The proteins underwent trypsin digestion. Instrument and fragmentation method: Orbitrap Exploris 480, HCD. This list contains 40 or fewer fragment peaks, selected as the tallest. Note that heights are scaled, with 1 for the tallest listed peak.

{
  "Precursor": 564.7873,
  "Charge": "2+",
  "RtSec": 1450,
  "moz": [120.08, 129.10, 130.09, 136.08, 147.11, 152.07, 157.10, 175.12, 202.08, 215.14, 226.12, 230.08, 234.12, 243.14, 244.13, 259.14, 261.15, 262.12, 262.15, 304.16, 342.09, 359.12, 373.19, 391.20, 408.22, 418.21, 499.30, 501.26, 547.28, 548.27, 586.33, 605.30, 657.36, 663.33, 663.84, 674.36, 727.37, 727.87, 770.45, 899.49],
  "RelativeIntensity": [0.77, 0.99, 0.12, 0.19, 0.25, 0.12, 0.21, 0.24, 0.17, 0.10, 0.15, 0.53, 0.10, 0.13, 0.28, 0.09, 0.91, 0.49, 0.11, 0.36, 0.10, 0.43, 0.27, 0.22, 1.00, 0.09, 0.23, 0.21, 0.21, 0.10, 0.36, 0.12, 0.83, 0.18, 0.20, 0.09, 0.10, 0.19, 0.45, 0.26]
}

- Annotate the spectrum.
  175.12 [y1], 202.08 [a2], 230.08 [b2], 342.09 [b3-NH3], 359.12 [b3], 499.30 [y4], 586.33 [y5], 657.36 [y6], 770.45 [y7], 899.49 [y8]

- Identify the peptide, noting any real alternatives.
  NDELASPNIR
ID confidence: secure, 99%
Runners-up: none in contention

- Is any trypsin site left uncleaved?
  No, none.

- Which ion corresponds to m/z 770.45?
  The peak at m/z 770.45 comes from y7, that is, the last 7 residues (LASPNIR), charge 1+.

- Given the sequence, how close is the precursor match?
  The theoretical m/z is 564.7858, which gives an error of +2.6 ppm.